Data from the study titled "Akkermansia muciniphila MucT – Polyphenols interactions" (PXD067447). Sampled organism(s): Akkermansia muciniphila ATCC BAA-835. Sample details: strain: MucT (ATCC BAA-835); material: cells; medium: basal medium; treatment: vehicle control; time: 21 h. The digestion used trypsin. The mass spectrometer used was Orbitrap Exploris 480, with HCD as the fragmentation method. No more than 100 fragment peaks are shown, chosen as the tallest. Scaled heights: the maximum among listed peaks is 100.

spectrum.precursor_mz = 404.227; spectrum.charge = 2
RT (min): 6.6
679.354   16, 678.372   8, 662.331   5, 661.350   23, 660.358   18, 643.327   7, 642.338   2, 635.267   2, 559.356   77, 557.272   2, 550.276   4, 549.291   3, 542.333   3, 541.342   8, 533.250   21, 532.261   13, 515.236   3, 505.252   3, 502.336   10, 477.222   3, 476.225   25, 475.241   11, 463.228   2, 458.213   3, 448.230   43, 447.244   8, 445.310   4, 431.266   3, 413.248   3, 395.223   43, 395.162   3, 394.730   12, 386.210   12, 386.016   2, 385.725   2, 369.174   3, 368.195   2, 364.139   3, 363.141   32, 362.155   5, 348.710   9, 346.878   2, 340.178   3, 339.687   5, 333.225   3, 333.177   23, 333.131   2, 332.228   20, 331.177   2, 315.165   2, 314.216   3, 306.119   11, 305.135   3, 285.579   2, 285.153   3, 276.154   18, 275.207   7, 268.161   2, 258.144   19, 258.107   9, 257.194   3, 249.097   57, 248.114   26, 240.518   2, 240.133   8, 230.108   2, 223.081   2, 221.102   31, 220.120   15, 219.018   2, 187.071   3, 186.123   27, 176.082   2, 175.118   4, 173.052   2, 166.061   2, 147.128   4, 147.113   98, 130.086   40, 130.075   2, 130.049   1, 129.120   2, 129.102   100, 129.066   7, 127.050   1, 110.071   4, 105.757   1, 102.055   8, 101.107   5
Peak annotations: y1 +K = 147.11; y2 +K = 275.21; y3 +G = 332.23; y4 +I = 445.31; y5 +G = 502.34; y6 +G = 559.36; y7++ +H = 348.71; b2 +[Gln->pyro-Glu]-QH = 249.10; b3 +G = 306.12; b4 +G = 363.14; b5 +I = 476.23; b6 +G = 533.25; b7 +K = 661.35; b7++ = 331.18; y1-H2O = 129.10; y1-NH3 = 130.09; y2-H2O = 257.19; y3-H2O = 314.22; y6-NH3 = 542.33; b5-H2O = 458.21; b6-H2O = 515.24; b7-H2O = 643.33; a2 = 221.10; a5 = 448.23; a6 = 505.25; precursor-H2O++ = 395.22; GK internal = 186.12; GGIG internal = 285.15; immonium K = 101.11; immonium H = 110.07
Top candidate: [Gln->pyro-Glu]-QHGGIGKK
ID confidence: 0.99
PTMs: cyclisation to pyroglutamate on the N-terminus
Chemical formula: C35H58N12O10
Intensity explained: 68%
Backbone bonds with an ion: 7 of 7
Protein match: Small ribosomal subunit protein uS19 (rpsS, B2UMT6)
Residues: 82-89
Taxon: Akkermansia muciniphila
Precursor neutral mass: 806.439 Da